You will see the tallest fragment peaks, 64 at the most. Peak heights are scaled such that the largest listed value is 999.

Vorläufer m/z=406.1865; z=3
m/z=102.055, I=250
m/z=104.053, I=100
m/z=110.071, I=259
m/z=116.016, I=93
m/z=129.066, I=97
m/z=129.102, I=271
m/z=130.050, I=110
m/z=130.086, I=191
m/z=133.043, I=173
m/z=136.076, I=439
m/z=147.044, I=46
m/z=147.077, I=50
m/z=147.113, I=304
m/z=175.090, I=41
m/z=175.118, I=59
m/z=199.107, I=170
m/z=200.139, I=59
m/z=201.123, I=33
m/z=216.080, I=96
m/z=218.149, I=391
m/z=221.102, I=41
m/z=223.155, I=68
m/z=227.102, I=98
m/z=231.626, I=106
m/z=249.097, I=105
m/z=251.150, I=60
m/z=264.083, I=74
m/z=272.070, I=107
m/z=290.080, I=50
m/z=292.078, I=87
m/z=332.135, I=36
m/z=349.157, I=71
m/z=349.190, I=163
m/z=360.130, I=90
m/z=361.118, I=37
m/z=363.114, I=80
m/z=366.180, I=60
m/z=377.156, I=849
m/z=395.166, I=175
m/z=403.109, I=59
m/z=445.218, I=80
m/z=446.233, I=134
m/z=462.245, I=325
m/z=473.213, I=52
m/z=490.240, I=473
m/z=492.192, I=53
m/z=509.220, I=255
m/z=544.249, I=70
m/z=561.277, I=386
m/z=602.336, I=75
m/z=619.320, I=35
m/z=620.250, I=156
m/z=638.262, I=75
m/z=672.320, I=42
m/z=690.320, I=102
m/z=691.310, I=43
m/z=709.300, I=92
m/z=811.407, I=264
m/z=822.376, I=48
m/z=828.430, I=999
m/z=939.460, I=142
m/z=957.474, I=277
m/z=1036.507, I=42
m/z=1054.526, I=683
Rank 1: EQHIAEC[+57.0215]MAK, 99%
PTMs: carbamidomethylation on C7 | Formula: C49H81N15O17S2 | Calculated mass: 1215.5376 Da | Precursor mass error: +0.0 ppm | Intensity explained: 52% | Bond coverage: 8 of 9 | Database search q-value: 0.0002 | Observed mass: 1215.538 Da | Order not fixed by the main ion series: Q2-H3
Ions assigned:
ion	m/z
a1	102.055
Imm-M	104.053
Imm-H	110.071
y1-H2O	129.102
y1-NH3	130.086
Imm-C(cam)	133.043
y1	147.113
y2-H2O	200.139
y2-NH3	201.123
y2	218.149
int(HI-CO)	223.155
int(HI)	251.150
int(C[+57.0215]M-CO)	264.083
int(EC[+57.0215]-H2O)	272.070
int(EC[+57.0215])	290.080
int(C[+57.0215]M)	292.078
y3	349.190
int(AEC[+57.0215])	361.118
int(C[+57.0215]MA)	363.114
b3-H2O	377.156
b3	395.166
b4-H2O	490.240
y4-NH3	492.192
y4	509.220
y9(2+)	544.249
b5-H2O	561.277
y5-H2O	620.250
y5	638.262
b6-H2O	690.320
b6-NH3	691.310
y6	709.300
y7	822.376

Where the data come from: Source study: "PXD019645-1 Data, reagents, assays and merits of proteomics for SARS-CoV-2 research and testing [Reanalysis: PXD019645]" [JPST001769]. Protein cleavage by trypsin. Instrument of acquisition: Orbitrap Fusion Lumos.